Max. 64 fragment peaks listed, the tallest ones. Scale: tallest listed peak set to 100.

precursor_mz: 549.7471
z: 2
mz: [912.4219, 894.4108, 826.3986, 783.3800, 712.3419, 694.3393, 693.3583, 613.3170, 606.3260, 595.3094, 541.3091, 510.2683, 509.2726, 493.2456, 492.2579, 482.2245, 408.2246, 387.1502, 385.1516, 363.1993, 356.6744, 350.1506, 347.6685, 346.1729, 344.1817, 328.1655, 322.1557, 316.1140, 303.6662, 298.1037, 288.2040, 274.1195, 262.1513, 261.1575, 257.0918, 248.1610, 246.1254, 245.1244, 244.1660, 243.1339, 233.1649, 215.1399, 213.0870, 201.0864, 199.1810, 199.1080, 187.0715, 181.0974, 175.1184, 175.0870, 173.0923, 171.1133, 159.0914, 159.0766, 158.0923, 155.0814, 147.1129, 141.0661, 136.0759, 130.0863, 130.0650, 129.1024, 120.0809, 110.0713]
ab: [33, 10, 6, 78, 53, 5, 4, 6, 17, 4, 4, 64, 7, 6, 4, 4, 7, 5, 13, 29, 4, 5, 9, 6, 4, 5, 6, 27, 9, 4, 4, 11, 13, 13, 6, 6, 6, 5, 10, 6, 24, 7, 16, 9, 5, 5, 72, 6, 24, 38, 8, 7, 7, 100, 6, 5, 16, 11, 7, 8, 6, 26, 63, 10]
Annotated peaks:
m/z 175.1184: y1
m/z 262.1513: y2
m/z 363.1993: y3
m/z 510.2683: y4
m/z 712.3419: y5
m/z 356.6744: y5++
m/z 783.3800: y6
m/z 912.4219: y7
m/z 187.0715: b2
m/z 316.1140: b3
m/z 387.1502: b4
m/z 158.0923: y1-NH3
m/z 245.1244: y2-NH3
m/z 346.1729: y3-NH3
m/z 492.2579: y4-H2O
m/z 493.2456: y4-NH3
m/z 347.6685: y5-H2O++
m/z 894.4108: y7-H2O
m/z 298.1037: b3-H2O
m/z 159.0766: a2
m/z 173.0923: AE-CO internal
m/z 201.0864: AE internal
m/z 246.1254: AW(ox)-CO internal
m/z 274.1195: AW(ox) internal
m/z 322.1557: W(ox)F-CO internal
m/z 350.1506: W(ox)F internal
m/z 120.0809: immonium F
m/z 159.0914: immonium W
Match: DAEAW(ox)FTSR
Assignment confidence: strong, 90%
Mods: oxidation on W5 | Elemental formula: C48H67N13O17 | Theoretical neutral mass: 1097.4778 Da | Backbone bonds with an ion: 7 of 8 | From protein: Keratin, type I cytoskeletal 19 (KRT19, P08727) | Protein positions: 266-274 | Protein's organism: Homo sapiens | Observed mass: 1097.480 Da | Order taken from the database: D1-A2

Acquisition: Species sampled: Homo sapiens. The sample: material: integrin adhesion complexes from keratinocytes; time: 72 h culture; extract: DTBP-crosslinked integrin adhesion complex isolation, in-gel trypsin digestion. The protein sample was treated with trypsin for digestion. What were the spectra measured on? Q Exactive HF.